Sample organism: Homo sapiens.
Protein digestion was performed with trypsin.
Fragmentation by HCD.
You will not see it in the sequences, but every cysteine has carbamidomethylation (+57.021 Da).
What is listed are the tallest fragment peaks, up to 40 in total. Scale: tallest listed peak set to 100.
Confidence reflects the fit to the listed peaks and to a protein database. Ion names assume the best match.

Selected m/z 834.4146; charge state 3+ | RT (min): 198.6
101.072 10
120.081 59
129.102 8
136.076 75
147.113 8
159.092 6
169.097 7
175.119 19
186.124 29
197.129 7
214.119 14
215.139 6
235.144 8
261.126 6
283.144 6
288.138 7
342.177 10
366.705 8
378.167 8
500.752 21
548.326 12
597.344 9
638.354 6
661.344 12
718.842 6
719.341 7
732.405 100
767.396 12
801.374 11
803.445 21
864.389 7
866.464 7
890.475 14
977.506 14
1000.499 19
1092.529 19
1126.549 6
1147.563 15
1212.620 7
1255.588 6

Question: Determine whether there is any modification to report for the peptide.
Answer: Yes, the peptide carries oxidation on M5.

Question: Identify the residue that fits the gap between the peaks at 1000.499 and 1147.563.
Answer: The residue matching the gap of 147.064 is phenylalanine (F), residue mass 147.068.

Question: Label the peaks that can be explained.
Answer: y1 +R at 175.119, y4 +PYL at 548.326, y6 +PS at 732.405, y6^2 at 366.705, y7 +A at 803.445, y8 +S at 890.475, y9 +S at 977.506, y10 +D at 1092.529, b3 +MGV at 288.138, b6 +LM(ox)L at 661.344, b10 at 1000.499, b11 +F at 1147.563, b6-CH4SO at 597.344, int. AP at 169.097, int. LM(ox) at 261.126, int. YVD at 378.167, immonium F at 120.081, immonium Y at 136.076

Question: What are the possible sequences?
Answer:
#1 MGVLM(ox)LPGNAFYVDSSAPSPYLR | highly likely

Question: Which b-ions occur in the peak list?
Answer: b3, b6, b10 and b11.

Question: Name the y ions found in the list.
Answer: y1, y4, y6, y7, y8, y9 and y10.

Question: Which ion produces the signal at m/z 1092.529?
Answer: m/z 1092.529 is assigned as y10, that is, the last 10 residues (DSSAPSPYLR), charge 1+.